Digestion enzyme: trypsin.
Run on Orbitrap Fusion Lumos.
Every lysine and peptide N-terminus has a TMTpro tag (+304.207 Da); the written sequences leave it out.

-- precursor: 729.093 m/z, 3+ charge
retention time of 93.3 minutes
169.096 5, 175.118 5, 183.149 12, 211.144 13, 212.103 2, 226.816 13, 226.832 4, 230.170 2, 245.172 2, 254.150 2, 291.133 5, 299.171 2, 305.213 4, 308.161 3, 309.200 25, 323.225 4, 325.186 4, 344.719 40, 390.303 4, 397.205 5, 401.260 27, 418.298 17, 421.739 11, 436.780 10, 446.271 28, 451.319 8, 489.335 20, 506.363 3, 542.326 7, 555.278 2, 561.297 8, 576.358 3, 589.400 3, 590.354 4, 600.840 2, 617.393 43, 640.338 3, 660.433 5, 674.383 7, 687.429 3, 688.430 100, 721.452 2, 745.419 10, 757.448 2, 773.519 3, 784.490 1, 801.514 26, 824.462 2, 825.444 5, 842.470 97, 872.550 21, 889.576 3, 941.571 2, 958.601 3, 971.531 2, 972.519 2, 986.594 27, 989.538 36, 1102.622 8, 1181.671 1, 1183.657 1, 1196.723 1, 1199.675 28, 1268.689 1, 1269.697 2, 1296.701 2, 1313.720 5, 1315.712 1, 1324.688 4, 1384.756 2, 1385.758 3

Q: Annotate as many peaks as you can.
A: 169.096 [int PA]; 175.118 [y1+]; 183.149 [int PL-CO]; 211.144 [int PL]; 212.103 [int NP]; 299.171 [int LAN]; 305.213 [cleaved tag]; 325.186 [int NPL]; 390.303 [a1+]; 397.205 [int PALD]; 418.298 [b1+]; 421.739 [y8++]; 446.271 [y4+]; 489.335 [b2+]; 555.278 [int PALDSA]; 561.297 [y5+]; 589.400 [a3+]; 617.393 [b3+]; 660.433 [a4+]; 674.383 [y6+]; 688.430 [b4+]; 745.419 [y7+]; 773.519 [a5+]; 784.490 [b5-NH3+]; 801.514 [b5+]; 824.462 [y8-H2O+]; 825.444 [y8-NH3+]; 842.470 [y8+]; 872.550 [b6+]; 958.601 [a7+]; 971.531 [y9-H2O+]; 972.519 [y9-NH3+]; 986.594 [b7+]; 989.538 [y9+]; 1102.622 [y10+]; 1181.671 [y11-H2O+]; 1196.723 [b9+]; 1199.675 [y11+]; 1296.701 [y12-NH3+]; 1313.720 [y12+]; 1384.756 [y13+]; 1385.758 [y13+ 13C]

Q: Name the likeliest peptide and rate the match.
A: LAQALANPLFPALDSALR
P(correct): 99%

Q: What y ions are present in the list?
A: y1, y4, y5, y6, y7, y8, y9, y10, y11, y12 and y13.

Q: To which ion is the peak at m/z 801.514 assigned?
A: m/z: 801.514 | Ion: b5+ | Description: the first 5 residues (LAQAL), charge 1+

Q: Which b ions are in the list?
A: b1, b2, b3, b4, b5, b6, b7 and b9.